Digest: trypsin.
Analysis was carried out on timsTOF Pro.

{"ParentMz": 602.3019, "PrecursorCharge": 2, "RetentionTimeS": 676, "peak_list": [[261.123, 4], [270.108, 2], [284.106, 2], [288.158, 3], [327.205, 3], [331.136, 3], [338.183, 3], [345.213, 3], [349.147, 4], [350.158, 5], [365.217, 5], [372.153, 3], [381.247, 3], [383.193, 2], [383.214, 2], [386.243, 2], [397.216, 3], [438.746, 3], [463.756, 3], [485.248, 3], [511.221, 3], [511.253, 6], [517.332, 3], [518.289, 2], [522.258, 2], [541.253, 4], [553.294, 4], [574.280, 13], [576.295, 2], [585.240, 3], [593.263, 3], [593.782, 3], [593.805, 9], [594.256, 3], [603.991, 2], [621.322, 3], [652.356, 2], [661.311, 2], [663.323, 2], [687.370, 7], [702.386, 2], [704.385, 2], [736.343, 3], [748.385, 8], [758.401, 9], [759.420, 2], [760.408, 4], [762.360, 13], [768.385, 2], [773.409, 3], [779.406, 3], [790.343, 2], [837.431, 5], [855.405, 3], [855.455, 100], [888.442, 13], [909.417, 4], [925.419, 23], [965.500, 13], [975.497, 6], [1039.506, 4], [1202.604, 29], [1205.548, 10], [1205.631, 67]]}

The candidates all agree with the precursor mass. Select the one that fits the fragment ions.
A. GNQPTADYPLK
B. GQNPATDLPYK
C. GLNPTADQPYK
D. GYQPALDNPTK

D, sequence GYQPALDNPTK. In terms of matched b and y ions, the counts are 0 for A, 0 for B, 0 for C and 6 for D.

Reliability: near certain
Assigned peaks: 855.455: y8, 965.500: y9-18, 574.280: y5, 758.401: y7, 687.370: y6, 511.253: int. PALDN, 837.431: y8-18, 349.147: b3, 345.213: y3, 327.205: y3-18, 331.136: b3-18, 593.782: prec-17^2+